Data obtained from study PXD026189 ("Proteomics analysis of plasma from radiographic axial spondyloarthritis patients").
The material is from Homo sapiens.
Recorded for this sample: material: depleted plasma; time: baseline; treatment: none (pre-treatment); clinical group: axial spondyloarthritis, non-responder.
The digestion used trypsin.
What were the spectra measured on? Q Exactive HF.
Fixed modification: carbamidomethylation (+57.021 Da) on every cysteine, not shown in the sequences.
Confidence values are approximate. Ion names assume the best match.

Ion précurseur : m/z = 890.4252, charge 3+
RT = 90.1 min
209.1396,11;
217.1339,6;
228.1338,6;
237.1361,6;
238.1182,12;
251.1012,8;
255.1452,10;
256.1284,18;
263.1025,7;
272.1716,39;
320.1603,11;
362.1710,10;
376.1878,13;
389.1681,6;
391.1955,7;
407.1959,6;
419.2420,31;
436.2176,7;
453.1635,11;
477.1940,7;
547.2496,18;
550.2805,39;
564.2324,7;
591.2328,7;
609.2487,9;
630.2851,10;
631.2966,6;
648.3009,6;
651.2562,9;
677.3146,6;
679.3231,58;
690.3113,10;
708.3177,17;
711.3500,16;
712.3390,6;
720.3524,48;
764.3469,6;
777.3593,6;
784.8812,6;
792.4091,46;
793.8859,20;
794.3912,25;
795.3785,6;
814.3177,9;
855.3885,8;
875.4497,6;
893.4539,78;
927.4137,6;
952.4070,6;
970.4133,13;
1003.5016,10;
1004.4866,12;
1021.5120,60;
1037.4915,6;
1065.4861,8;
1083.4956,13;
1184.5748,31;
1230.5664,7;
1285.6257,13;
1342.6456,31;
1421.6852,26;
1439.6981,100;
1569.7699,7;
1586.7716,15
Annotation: {"238.1182": "int PGT-H2O", "251.1012": "int YS", "255.1452": "y2-NH3", "256.1284": "int PGT", "263.1025": "int FD", "272.1716": "y2", "320.1603": "b3", "362.1710": "int DVF", "376.1878": "int FDI", "389.1681": "int SSDV", "407.1959": "b4", "419.2420": "y3", "453.1635": "int YSSD", "477.1940": "int DVFD", "547.2496": "int PGTYQ", "550.2805": "y4", "609.2487": "b6", "648.3009": "int PGTYQT", "679.3231": "y5", "690.3113": "b7-H2O", "708.3177": "b7", "711.3500": "y12-H2O(2+)", "720.3524": "y12(2+)", "784.8812": "y13-H2O(2+)", "792.4091": "y6", "793.8859": "y13(2+)", "794.3912": "y13(2+) 13C", "855.3885": "b8", "875.4497": "y7-H2O", "893.4539": "y7", "952.4070": "b9-H2O", "970.4133": "b9", "1003.5016": "y8-H2O", "1004.4866": "y8-NH3", "1021.5120": "y8", "1065.4861": "b10-H2O", "1083.4956": "b10", "1184.5748": "y9", "1230.5664": "b11", "1285.6257": "y10", "1342.6456": "y11", "1421.6852": "y12-H2O", "1439.6981": "y12", "1586.7716": "y13"}
Match: GVYSSDVFDIFPGTYQTLEMFPR
How sure: very high
Close rivals: -
Formula: C124H177N27O37S
Precursor mass error: +0.7 ppm
Bonds covered: 18 of 22
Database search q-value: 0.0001
Protein match: Ceruloplasmin (CP, P00450)
Location: 1009-1031
Observed mass: 2668.254 Da
Residues the ladder does not order: G1-Y3, S5-D6, P22-R23